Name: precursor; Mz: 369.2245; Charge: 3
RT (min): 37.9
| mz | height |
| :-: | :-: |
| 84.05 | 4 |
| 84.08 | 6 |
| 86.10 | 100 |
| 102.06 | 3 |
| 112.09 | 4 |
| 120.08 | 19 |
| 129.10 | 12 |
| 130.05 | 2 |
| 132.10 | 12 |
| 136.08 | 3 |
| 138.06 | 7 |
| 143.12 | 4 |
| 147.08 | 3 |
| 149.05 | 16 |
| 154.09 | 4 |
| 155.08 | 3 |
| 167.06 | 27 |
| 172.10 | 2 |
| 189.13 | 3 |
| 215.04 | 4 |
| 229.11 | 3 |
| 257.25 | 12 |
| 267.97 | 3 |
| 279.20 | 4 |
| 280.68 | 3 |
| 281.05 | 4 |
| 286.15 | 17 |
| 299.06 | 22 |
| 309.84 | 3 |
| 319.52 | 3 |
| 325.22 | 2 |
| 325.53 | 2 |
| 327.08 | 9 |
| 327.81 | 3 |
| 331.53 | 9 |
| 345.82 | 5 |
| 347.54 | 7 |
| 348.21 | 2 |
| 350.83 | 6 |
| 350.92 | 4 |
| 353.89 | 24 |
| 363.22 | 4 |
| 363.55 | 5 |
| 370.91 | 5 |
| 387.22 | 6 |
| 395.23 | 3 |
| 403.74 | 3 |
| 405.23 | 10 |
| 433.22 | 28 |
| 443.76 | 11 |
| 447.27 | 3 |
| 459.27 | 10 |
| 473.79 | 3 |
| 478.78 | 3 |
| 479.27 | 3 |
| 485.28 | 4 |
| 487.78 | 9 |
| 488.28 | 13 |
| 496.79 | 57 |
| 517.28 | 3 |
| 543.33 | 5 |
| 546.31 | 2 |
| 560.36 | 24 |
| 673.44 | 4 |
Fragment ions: 132.10 [y1], 189.13 [y2], 560.36 [y5], 280.68 [y5^2+], 673.44 [y6], 286.15 [b2], 433.22 [b3], 546.31 [b4], 395.23 [b6^2+], 459.27 [b7^2+], 487.78 [b8^2+], 543.33 [y5-NH3], 478.78 [b8-H2O^2+], 479.27 [b8-NH3^2+], 405.23 [a3], 363.22 [prec-H2O^3+], 363.55 [prec-NH3^3+], 84.05 [imm E-H2O], 84.08 [imm K-NH3], 86.10 [imm L/I], 102.06 [imm E], 112.09 [imm R-NH3], 120.08 [imm F]
Peptide: REFLSRKGL
Conf.: confident, 99%
Modified residues: none | Calculated mass: 1104.6404 Da | Precursor error: +10.2 ppm | Share of listed intensity explained: 46% | Bonds covered: 6 of 8 | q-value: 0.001 | Protein: Probable ubiquitin carboxyl-terminal hydrolase MINDY-4 (MINDY4, Q4G0A6) | Position in protein: 15-23 | Protein's organism: Homo sapiens | Observed mass: 1104.652 Da

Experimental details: Species: Homo sapiens. The sample: strain: HAP1; material: cultured cells; extract: HLA class I immunopeptides (W6/32 immunoprecipitation). No protease was added before measurement. Mass spectrometer: Q Exactive HF. Fragmentation method: HCD.